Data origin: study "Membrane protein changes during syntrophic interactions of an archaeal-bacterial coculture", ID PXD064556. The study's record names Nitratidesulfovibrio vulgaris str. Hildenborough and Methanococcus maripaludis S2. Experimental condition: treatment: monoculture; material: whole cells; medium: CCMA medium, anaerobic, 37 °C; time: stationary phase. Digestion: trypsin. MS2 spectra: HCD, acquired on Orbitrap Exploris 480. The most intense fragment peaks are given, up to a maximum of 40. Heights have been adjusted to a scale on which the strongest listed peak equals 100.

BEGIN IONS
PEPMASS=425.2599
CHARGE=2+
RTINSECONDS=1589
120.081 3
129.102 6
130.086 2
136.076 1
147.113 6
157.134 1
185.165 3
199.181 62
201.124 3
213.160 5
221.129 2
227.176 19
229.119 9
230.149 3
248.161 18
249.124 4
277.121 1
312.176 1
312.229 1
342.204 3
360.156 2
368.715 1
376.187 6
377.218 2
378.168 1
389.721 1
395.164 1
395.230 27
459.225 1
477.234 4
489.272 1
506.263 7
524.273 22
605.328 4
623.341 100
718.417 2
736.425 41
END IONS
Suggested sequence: LLVEFTK - near certain
PTMs: none | Elemental formula: C41H68N8O11 | Theoretical neutral mass: 848.5008 Da | Share of listed intensity explained: 98% | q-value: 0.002 | Protein match: S-layer protein outer domain-containing protein (MMP1493, Q6LX59) | Precursor neutral mass: 848.505 Da | Residues whose order the peaks leave open: none
Fragment ions: 120.081 is immonium F; 129.102 is y1-H2O; 130.086 is y1-NH3; 147.113 is y1; 185.165 is int. LV-CO; 199.181 is a2; 201.124 is int. VE-CO; 213.160 is int. LV; 221.129 is int. FT-CO; 227.176 is b2; 229.119 is int. VE; 230.149 is y2-H2O; 248.161 is y2; 249.124 is int. FT; 277.121 is int. EF; 312.176 is y5^2; 342.204 is int. LVE; 360.156 is int. EFT-H2O; 368.715 is y6^2; 376.187 is int. VEF; 377.218 is y3-H2O; 378.168 is int. EFT; 395.230 is y3; 477.234 is int. VEFT; 489.272 is int. LVEF; 506.263 is y4-H2O; 524.273 is y4; 605.328 is y5-H2O; 623.341 is y5; 718.417 is y6-H2O; 736.425 is y6